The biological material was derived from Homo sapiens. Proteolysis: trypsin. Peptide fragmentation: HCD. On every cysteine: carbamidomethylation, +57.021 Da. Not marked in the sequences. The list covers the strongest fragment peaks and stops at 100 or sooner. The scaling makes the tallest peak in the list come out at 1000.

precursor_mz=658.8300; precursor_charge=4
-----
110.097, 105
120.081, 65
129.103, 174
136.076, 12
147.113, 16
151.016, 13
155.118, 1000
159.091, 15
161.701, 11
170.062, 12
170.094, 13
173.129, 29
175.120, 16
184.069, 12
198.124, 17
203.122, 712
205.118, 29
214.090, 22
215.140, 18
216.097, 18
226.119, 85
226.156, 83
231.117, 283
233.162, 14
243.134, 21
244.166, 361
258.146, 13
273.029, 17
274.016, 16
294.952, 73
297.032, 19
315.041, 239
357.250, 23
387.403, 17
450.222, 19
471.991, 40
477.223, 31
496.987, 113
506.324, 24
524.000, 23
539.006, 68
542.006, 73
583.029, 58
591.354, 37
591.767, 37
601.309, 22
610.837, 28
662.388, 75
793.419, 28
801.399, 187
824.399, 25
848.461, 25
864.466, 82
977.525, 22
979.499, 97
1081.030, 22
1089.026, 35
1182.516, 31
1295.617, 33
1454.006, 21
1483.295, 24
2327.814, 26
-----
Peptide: VMPQNHSFLENDLKN[Deamidated]AMASFLPK
P(correct): 0.98
Calculated mass: 2631.2825 Da
Mass error: +3.2 ppm
Intensity explained: 49%
Organism: Homo sapiens
Neutral mass: 2631.291 Da
Matched peaks: 120.08: immonium F, 129.10: y1-H2O+, 147.11: y1+, 198.12: internal-PQ-CO, 203.12: a2+, 215.14: internal-LE-CO, 226.12: internal-PQ, 226.16: y2-H2O+, 231.12: b2+, 243.13: internal-LE, 244.17: y2+, 357.25: y3+, 477.22: internal-PQNH, 591.35: y5+, 610.84: y11++, 662.39: y6+, 801.40: y21+++, 864.47: y8+, 979.50: y9+